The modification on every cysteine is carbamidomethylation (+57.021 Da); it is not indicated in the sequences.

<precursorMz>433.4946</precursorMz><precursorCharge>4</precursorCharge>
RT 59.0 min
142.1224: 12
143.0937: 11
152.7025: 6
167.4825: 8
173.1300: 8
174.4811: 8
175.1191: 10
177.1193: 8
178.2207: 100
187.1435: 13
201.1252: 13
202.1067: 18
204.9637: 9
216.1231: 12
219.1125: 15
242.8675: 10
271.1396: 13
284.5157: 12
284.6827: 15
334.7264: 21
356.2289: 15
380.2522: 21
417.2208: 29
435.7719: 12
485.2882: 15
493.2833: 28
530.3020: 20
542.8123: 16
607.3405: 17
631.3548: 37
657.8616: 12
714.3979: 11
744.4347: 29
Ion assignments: y1 +R (175.1191); y6++ (435.7719); y7++ +D (493.2833); y8++ +V (542.8123); y9++ +E (607.3405); y10++ +T (657.8616); y11++ +I (714.3979)
Leading candidate: FGVITEVDIK(+114.04)RPSR (very high, 99%)
Modified residues: a diglycine remnant of ubiquitin on K10
Elemental formula: C76H127N23O23
Bonds covered: 7 of 13
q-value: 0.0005
Source protein: RNA-binding protein 15 (RBM15, Q96T37)
Species: Homo sapiens
Measured neutral mass: 1729.949 Da

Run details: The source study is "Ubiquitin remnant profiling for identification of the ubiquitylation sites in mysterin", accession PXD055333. Organism(s): Homo sapiens. Conditions of this sample: strain: HEK293T; material: cells; genotype: mysterin wild type overexpression; extract: K-ε-GG ubiquitin remnant peptide enrichment. The enzyme used for digestion was trypsin. Measured on Orbitrap Fusion Lumos (HCD).